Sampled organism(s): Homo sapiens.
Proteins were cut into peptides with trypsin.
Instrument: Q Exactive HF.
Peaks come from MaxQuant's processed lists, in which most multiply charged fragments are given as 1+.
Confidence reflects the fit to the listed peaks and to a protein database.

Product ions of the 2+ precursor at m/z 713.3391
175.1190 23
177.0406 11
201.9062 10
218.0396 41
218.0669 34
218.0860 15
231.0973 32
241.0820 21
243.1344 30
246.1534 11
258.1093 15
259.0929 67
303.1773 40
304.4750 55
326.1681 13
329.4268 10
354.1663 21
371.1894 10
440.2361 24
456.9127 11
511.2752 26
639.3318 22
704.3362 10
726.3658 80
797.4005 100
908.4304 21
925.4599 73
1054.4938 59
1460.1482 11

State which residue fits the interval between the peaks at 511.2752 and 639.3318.
The gap comes to 128.0566. The residue that fits is glutamine (Q), residue mass 128.0586.

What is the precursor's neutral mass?
From (m/z − 1.00728) × 2 we get 1424.664 Da.

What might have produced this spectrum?
EELEQASQAHGAR
Confidence: 0.99
Close rivals: none found

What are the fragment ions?
175.12 [y1], 246.15 [y2], 303.18 [y3], 440.24 [y4], 511.28 [y5], 639.33 [y6], 726.37 [y7], 797.40 [y8], 925.46 [y9], 1054.49 [y10], 259.09 [b2], 908.43 [y9-NH3], 241.08 [b2-H2O], 354.17 [b3-H2O], 231.10 [a2], 704.34 [parent-H2O++], 243.13 [EL internal], 258.11 [EQ internal], 371.19 [LEQ internal]

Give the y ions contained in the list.
y1, y2, y3, y4, y5, y6, y7, y8, y9 and y10.

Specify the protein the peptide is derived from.
Nuclear mitotic apparatus protein 1 (NUMA1, Q14980), residues 483 to 495.